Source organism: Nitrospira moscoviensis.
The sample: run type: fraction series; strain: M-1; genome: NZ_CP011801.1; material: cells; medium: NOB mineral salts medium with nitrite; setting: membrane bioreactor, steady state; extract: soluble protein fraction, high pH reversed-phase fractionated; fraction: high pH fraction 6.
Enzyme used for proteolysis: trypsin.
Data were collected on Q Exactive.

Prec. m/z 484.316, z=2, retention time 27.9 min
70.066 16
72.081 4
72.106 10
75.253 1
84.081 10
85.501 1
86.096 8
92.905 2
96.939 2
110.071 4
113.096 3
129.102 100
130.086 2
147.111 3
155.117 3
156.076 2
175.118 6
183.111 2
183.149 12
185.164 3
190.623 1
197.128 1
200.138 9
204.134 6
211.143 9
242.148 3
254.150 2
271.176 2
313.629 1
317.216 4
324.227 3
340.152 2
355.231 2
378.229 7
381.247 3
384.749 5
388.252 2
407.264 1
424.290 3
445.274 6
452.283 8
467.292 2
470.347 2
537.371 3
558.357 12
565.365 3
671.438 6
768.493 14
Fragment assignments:
y1 +K	147.111
y2 +G	204.134
y3 +L	317.216
y4 +A	388.252
y5 +G	445.274
y6 +L	558.357
y7 +L	671.438
y8 +P	768.493
y8^2+	384.749
b2 +AK	200.138
y1-18	129.102
y1-17	130.086
b2-17	183.111
int LGA	242.148
int PLL	324.227
int LLGA	355.231
int PLLG	381.247
int PLLGA	452.283
int PLLGAL	565.365
imm P	70.066
imm K-17	84.081
imm L/I	86.096
Putative IDs:
1. AKPLLGALGK [firm]
Mods: none | Matched intensity: 71% | Cleavages seen: 8 of 9 | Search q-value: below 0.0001 | Protein: Putative 3-hydroxyisobutyrate dehydrogenase (NITMOv2_2331, A0A0K2GCR0) | Organism: Nitrospira moscoviensis | Observed mass: 966.617 Da | Stretches of unproven order: A1-K2